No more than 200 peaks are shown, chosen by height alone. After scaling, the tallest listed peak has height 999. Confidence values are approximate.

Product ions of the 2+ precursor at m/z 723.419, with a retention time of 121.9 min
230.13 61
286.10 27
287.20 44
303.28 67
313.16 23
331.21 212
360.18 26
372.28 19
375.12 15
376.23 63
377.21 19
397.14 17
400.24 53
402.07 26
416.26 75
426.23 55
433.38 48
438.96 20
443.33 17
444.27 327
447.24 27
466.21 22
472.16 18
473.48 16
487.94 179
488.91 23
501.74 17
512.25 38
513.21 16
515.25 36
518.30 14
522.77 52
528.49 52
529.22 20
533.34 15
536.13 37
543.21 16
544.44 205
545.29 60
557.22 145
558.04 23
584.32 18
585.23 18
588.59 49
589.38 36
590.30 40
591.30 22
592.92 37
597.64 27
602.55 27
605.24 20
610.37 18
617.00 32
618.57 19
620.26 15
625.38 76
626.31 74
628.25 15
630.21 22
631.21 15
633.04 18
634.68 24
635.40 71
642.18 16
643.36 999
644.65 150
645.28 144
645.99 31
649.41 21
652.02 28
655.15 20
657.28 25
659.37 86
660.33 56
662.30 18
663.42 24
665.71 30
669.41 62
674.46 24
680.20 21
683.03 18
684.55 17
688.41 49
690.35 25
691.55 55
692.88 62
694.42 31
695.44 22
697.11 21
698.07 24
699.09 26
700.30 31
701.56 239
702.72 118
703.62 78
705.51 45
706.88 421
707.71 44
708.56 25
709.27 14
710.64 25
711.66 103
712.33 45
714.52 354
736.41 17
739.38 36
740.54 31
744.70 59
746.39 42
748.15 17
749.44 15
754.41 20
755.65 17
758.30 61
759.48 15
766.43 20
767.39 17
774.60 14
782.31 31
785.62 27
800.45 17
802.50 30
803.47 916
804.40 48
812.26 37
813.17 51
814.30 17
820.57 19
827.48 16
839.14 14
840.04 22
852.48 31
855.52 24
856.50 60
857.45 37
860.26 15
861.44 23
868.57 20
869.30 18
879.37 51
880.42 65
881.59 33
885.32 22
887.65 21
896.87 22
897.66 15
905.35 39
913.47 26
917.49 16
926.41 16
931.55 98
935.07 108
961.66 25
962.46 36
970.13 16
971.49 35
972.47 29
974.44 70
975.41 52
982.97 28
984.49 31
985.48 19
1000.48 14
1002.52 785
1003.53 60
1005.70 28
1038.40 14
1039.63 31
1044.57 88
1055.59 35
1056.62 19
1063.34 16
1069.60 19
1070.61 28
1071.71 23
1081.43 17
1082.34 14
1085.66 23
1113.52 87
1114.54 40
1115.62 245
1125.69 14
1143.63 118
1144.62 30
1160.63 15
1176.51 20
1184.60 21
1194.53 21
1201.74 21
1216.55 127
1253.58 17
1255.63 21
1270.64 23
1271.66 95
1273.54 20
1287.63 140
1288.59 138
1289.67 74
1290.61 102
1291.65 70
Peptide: [TMT6plex]-TLPFDQLVQR - confident
Formula: C63[13C]4H109N16[15N]O18; Theoretical neutral mass: 1444.8241 Da; Explained intensity: 39%; Backbone bonds with an ion: 8 of 9; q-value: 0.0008; Protein match: tRNA wybutosine-synthesizing protein 5 (TYW5, A2RUC4); Species: Homo sapiens; Precursor neutral mass: 1444.823 Da; Order taken from the database: P3-F4
Ion assignments:
y2-NH3 286.10
b1 331.21
a2 416.26
b2 444.27
y4 515.25
y5 643.36
b4 688.41
parent-H2O^2+ 714.52
b5 803.47
b5 13C 804.40
b6-H2O 913.47
b6 931.55
y8-H2O 984.49
y8 1002.52
y8 13C 1003.53
b7 1044.57
y9 1115.62
b8 1143.63
b8 13C 1144.62
b9 1271.66

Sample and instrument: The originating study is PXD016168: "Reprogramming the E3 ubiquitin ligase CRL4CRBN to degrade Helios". Sample species: Homo sapiens. Experimental condition: run type: fraction series; strain: Jurkat; material: cells; health: T-cell acute lymphoblastic leukemia cell line; time: 4 hours; tmt channels: vehicle (DMSO) x3, ALV1 1 µM, ALV2 1 µM; fraction: 6. Peptides were produced with trypsin as the protease. Data were collected with CID fragmentation on Orbitrap Fusion Lumos. Fragment tolerance: 0.5 m/z.